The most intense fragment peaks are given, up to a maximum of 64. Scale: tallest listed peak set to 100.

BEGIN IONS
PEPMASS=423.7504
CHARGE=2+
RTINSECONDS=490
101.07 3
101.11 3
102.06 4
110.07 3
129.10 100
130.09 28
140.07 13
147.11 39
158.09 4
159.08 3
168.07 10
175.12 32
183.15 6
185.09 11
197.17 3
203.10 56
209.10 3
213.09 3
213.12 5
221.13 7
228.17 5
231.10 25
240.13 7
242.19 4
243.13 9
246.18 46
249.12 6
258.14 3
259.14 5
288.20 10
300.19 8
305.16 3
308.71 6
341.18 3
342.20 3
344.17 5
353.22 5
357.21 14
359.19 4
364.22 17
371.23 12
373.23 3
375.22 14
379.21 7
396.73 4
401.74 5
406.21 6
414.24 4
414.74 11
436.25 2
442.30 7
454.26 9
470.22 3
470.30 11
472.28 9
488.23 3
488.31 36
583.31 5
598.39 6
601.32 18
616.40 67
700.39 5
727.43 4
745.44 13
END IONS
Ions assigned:
y1 +K: 147.11
y2 +V: 246.18
y3 +E: 375.22
y4 +I: 488.31
y5 +K: 616.40
y5(2+): 308.71
y6 +E: 745.44
y6(2+): 373.23
b2 +TE: 231.10
b3 +K: 359.19
b4 +I: 472.28
b5 +E: 601.32
b6 +V: 700.39
y1-18: 129.10
y1-17: 130.09
y2-18: 228.17
y3-18: 357.21
y4-18: 470.30
y5-18: 598.39
y5-17(2+): 300.19
y6-18: 727.43
y6-18(2+): 364.22
b2-18: 213.09
b3-18: 341.18
b4-18: 454.26
b5-18: 583.31
a2: 203.10
precursor-18(2+): 414.74
internal EK-18: 240.13
internal KI: 242.19
internal IE: 243.13
internal EK: 258.14
internal IEV: 342.20
internal EKI-18: 353.22
internal EKI: 371.23
imm(K): 101.11
imm(E): 102.06
Candidate: TEKIEVK (99%)
Elemental formula: C37H67N9O13
Cleavages seen: 6 of 6
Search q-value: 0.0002
Species: Homo sapiens
Neutral mass: 845.486 Da
Order not fixed by the main ion series: none

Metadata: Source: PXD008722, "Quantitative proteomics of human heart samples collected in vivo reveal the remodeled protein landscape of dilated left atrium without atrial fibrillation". Species of origin: Homo sapiens. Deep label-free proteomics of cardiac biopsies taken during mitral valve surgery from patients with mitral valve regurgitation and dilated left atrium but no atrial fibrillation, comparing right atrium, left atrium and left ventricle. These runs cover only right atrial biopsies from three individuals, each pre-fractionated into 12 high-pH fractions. Protease used: trypsin. The fragmentation method was HCD, and the measurements were made on Q Exactive.